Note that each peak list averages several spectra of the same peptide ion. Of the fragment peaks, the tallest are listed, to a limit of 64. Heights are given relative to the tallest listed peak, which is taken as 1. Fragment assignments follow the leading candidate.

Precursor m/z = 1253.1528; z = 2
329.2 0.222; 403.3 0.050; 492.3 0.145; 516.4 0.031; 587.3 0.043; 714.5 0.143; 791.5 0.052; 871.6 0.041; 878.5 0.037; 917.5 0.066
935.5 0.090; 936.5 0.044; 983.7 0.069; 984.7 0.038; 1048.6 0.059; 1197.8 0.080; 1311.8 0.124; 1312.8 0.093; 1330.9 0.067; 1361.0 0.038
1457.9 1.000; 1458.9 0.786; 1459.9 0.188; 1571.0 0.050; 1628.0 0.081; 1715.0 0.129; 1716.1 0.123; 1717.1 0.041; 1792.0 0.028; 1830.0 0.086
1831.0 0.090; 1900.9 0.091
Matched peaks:
329.2,b_3
492.3,b_4
587.3,b_5-H2O
714.5,y_7
791.5,b_7
878.5,b_8
917.5,b_9-H2O
935.5,b_9
936.5,b_9 isotope
983.7,y_9
984.7,y_9 isotope
1048.6,b_10
1197.8,y_11
1361.0,y_12
1457.9,y_13
1458.9,y_13 isotope
1571.0,y_14
1628.0,y_15
1715.0,y_16
1716.1,y_16 isotope
1792.0,b_16
1830.0,y_17
1831.0,y_17 isotope
1900.9,y_18
Candidates, best first: {"AEQYLADSGIPYTIIRPGGLQDK": "very strong"}
Mods: none
Elemental formula: C112H177N29O36
Share of listed intensity explained: 85%
Bonds covered: 12 of 22
Residues the ladder does not order: A1-Q3, T13-I14, I15-R16, P17-K23

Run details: Derived from Zea mays. Fragmentation used: HCD. Low-resolution MS/MS; allow 0.5 m/z on fragment masses.